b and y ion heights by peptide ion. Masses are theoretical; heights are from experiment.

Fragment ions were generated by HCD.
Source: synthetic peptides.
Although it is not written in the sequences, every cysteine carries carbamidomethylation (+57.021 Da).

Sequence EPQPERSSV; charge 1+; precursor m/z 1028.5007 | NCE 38
227.103 20 b2
355.161 7 b3
448.251 15 y4
674.347 14 y6
737.358 6 b6
899.458 100 y8
911.422 16 b8

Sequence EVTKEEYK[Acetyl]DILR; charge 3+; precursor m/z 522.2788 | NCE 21
175.119 7 y1
201.147 1 y3++
229.118 6 b2
258.661 3 y4++
288.203 20 y2
343.713 24 y5++
401.287 18 y3
425.245 24 y6++
516.314 100 y4
525.261 2 b8++
554.288 5 y8++
582.775 2 b9++
618.335 19 y9++
668.859 81 y10++
686.420 30 y5
716.346 2 b6
718.393 3 y11++
849.483 5 y6
879.409 14 b7

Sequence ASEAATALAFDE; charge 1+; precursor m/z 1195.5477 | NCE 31
159.076 11 b2
263.087 22 y2
288.119 69 b3
359.156 69 b4
410.156 27 y3
430.193 62 b5
481.193 13 y4
531.241 69 b6
594.277 20 y5
602.278 100 b7
715.362 62 b8
786.399 24 b9

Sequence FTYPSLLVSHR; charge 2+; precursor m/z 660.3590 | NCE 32
175.119 8 y1
249.123 17 b2
312.178 2 y2
362.727 2 y6++
399.210 12 y3
406.243 3 y7++
454.769 51 y8++
498.278 16 y4
536.301 25 y9++
611.362 16 y5
724.446 9 y6
811.478 20 y7
908.531 100 y8
1071.595 15 y9
1172.642 2 y10

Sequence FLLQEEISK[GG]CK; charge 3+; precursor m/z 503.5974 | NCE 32
147.113 10 y1
261.160 43 b2
307.143 40 y2
318.660 6 y4++
374.244 8 b3
375.202 4 y5++
502.302 8 b4
504.245 2 y7++
549.281 26 y3
601.824 4 b9++
624.816 8 y9++
631.345 10 b5
636.313 100 y4
681.358 1 y10++
749.397 29 y5
760.388 7 b6
878.440 12 y6
1007.483 28 y7
1135.541 3 y8

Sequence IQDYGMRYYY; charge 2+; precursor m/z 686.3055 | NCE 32
182.081 11 y1
242.150 18 b2
345.145 3 y2
357.177 12 b3
508.221 3 y7++
664.309 7 y4
795.349 6 y5
852.371 38 y6
864.403 4 b7
1015.434 58 y7
1027.467 4 b8
1130.461 100 y8
1190.530 2 b9
1258.520 17 y9

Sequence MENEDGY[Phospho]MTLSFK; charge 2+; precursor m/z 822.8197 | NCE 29
147.113 23 y1
261.090 80 b2
294.181 35 y2
375.133 48 b3
381.213 87 y3
494.297 32 y4
504.176 10 b4
513.722 6 y8++
571.235 12 y9++
595.345 34 y5
619.203 6 b5
692.778 9 y11++
726.385 39 y6
969.415 16 y7
1026.437 99 y8
1141.464 100 y9
1270.506 21 y10
1384.549 41 y11

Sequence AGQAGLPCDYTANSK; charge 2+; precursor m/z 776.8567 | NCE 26
129.066 1 b2
234.145 2 y2
257.124 15 b3
328.162 6 b4
348.188 2 y3
385.183 7 b5
419.225 2 y4
498.267 19 b6
520.273 4 y5
528.227 6 y9++
584.769 1 y10++
683.336 3 y6
798.363 2 y7
958.393 2 y8
1055.446 100 y9
1168.530 7 y10
1225.552 17 y11
1296.589 8 y12

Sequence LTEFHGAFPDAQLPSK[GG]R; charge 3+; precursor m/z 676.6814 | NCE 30
175.119 4 y1
215.139 2 b2
301.174 18 y4++
357.716 3 y5++
417.257 1 y2
504.289 5 y3
558.261 5 b10++
563.304 2 y9++
593.780 5 b11++
601.342 100 y4
628.309 3 b5
657.809 4 b12++
685.330 2 b6
714.426 16 y5
756.367 10 b7
769.397 1 y13++
842.484 5 y6
842.931 2 y14++
903.436 24 b8
913.521 2 y7
957.977 1 y16++
1028.548 2 y8
1115.516 7 b10
1125.601 1 y9
1186.553 8 b11
1314.611 8 b12

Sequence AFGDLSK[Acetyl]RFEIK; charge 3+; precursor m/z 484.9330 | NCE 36
147.113 79 y1
219.113 25 b2
260.197 64 y2
276.134 2 b3
389.239 4 y3
431.761 2 y6++
475.277 20 y7++
531.819 56 y8++
536.308 6 y4
589.332 17 y9++
617.843 100 y10++
691.377 21 y11++
692.409 12 y5
862.515 15 y6
949.547 48 y7
1062.631 9 y8
1177.658 2 y9
1234.679 3 y10

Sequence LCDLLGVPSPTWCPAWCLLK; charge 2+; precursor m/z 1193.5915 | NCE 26
147.113 1 y1
274.122 2 b2
373.281 1 y3
389.149 17 b3
502.233 22 b4
533.312 6 y4
615.317 15 b5
672.339 19 b6
716.349 3 y11++
719.391 3 y5
771.407 100 b7
808.392 13 y13++
857.926 3 y14++
868.460 1 b8
886.437 3 y15++
887.481 13 y7
942.979 5 y16++
955.492 3 b9
999.521 3 y17++
1047.511 10 y8
1233.591 5 y9
1431.691 10 y11
1518.723 2 y12
1615.776 89 y13
1714.844 3 y14
1771.866 7 y15

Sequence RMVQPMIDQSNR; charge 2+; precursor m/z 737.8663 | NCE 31
175.119 21 y1
288.149 3 b2
289.162 2 y2
376.194 3 y3
387.217 5 b3
486.244 8 b8++
504.252 100 y4
515.276 25 b4
619.279 3 y5
732.363 3 y6
743.369 8 b6
856.453 15 b7
960.457 21 y8
971.480 80 b8
1088.515 5 y9
1099.539 7 b9
1186.571 5 b10
1187.584 10 y10
1300.614 10 b11
1318.624 18 y11

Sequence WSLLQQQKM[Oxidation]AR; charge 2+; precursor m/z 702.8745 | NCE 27
175.119 33 y1
246.156 17 y2
274.119 42 b2
387.203 42 b3
393.191 25 y3
453.235 17 y7++
500.287 17 b4
509.777 50 y8++
521.286 25 y4
566.319 100 y9++
609.835 92 y10++
628.345 17 b5
649.345 42 y5
756.404 8 b6
777.404 75 y6
905.462 100 y7
1018.546 50 y8
1131.630 17 y9
1230.630 17 b10

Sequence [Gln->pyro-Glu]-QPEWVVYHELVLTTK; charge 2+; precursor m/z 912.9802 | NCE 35
147.113 26 y1
209.092 15 b2
248.160 38 y2
338.135 41 b3
349.208 35 y3
462.292 29 y4
470.777 12 y8++
524.214 100 b4
552.308 6 y9++
561.361 15 y5
601.843 8 y10++
623.282 50 b5
651.377 3 y11++
674.445 13 y6
722.351 19 b6
744.417 5 y12++
803.487 20 y7
857.464 4 y14++
885.414 4 b7
940.546 34 y8
1022.473 8 b8
1103.609 39 y9
1151.516 28 b9
1202.678 38 y10
1264.600 31 b10
1301.746 13 y11
1363.668 25 b11
1476.752 9 b12
1616.868 2 y13